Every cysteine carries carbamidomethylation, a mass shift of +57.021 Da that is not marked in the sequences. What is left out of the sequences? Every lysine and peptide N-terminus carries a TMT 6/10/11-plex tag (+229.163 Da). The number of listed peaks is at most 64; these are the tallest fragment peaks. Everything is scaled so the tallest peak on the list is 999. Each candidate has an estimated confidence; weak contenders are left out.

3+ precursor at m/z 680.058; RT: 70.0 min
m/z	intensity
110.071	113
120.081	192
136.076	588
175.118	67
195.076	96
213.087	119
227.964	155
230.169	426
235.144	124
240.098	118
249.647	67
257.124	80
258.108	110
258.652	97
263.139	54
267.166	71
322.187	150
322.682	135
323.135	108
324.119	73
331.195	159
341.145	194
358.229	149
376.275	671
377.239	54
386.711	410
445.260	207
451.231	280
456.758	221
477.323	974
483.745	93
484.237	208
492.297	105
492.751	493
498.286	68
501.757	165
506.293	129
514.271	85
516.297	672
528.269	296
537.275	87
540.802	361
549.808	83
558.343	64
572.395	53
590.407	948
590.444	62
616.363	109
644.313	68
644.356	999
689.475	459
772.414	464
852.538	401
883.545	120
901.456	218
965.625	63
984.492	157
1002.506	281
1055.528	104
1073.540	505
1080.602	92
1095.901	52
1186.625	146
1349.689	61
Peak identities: Imm-Y (136.08) | whole tag (230.17) | int. YV-CO (235.14) | int. QE-H2O (240.10) | int. QQ (257.12) | int. QE (258.11) | int. YV (263.14) | b1 (358.23) | y1 (376.28) | b2 (445.26) | y2 (477.32) | b3-H2O (498.29) | b3 (516.30) | y3-H2O (572.40) | y3 (590.41) | a4 (616.36) | b4 (644.36) | y4 (689.48) | b5 (772.41) | y5 (852.54) | b6 (901.46) | y6 (965.63) | b7-H2O (984.49) | b7 (1002.51) | b8-H2O (1055.53) | b8 (1073.54) | b9 (1186.63) | b10 (1349.69)
Peptide: QSAQQETAIYVLTK [99%]
Formula: C85[13C]8H154N20[15N]2O28
Monoisotopic mass: 2037.1512 Da
Explained intensity: 63%
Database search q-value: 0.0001
Protein match: RE49895p (TwdlD, Q9VBD2)
Measured neutral mass: 2037.152 Da
Order taken from the database: none

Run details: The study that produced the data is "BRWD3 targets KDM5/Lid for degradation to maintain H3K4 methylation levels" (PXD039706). Source organism: Drosophila melanogaster. Protein cleavage by trypsin. Data were collected with HCD fragmentation on Orbitrap Fusion.